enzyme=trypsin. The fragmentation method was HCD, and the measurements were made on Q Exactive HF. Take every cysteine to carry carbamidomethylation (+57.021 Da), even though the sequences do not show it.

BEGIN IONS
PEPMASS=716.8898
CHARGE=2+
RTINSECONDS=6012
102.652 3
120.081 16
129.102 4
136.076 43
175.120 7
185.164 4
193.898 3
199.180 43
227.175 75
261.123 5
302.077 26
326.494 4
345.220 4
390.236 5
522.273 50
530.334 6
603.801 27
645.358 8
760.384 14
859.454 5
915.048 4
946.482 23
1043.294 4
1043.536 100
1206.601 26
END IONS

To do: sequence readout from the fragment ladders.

The precursor, m/z 716.8898 with charge state 2+, has neutral mass 1431.765 Da.

y series, reading in from the C-terminus, initial value water plus a proton (19.018):
y1 175.120: +156.102 = R
y 530.334: +355.214 = a stretch that the mass alone does not identify
y 645.358: +115.024 = D
y 760.384: +115.026 = D
y 859.454: +99.070 = V
y 946.482: +87.028 = S
y 1043.536: +97.054 = P
y 1206.601: +163.065 = Y
Remaining mass between the last y ion and MH+: 226.17 = maybe L/I + L/I

From a start of one proton (1.007), the b ions read from the N-terminal end:
b2 227.175: +226.168 = maybe L/I + L/I
b3 390.236: +163.061 = Y

That gives [226.168]YPSVDD[355.214]R; these steps do not settle the rest.

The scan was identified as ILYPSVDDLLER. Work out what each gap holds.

- IL: calculated 226.168, observed 226.168
- LLE: calculated 355.211, observed 355.214
Total: 1431.761 Da calculated, 1431.765 Da from the precursor.

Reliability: 0.99
Assignments:
136.076 immonium Y
175.120 y1
199.180 a2
227.175 b2
261.123 int(YP)
390.236 b3
522.273 y9++
530.334 y4
603.801 y10++
645.358 y5
760.384 y6
859.454 y7
946.482 y8
1043.536 y9
1206.601 y10